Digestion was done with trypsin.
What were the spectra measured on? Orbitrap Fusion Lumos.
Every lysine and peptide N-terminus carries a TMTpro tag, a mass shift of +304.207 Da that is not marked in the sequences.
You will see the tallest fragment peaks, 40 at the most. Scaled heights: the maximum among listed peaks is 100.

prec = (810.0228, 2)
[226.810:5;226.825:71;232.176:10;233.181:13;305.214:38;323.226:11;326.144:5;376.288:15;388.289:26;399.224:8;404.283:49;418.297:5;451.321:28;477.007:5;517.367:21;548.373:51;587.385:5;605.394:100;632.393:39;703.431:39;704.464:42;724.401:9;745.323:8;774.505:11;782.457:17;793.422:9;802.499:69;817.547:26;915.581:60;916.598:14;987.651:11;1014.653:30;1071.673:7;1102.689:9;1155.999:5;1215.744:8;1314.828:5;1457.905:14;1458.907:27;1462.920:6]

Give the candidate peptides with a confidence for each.
VIDAVIVGPK
ID confidence: 99%

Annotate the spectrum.
ion	m/z
whole tag	305.21
a1	376.29
int(IDAV)	399.22
b1	404.28
y1	451.32
b2	517.37
y2	548.37
y3-H2O	587.39
y3	605.39
b3	632.39
b4	703.43
y4	704.46
a5	774.51
b5	802.50
y5	817.55
b6	915.58
y7	987.65
b7	1014.65
b8	1071.67
y8	1102.69

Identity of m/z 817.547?
m/z: 817.547 | Ion: y5 | Description: the last 5 residues (IVGPK), charge 1+

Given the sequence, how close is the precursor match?
Against the calculated m/z of 810.0230, the error is -0.3 ppm.

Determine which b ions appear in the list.
b1, b2, b3, b4, b5, b6, b7 and b8.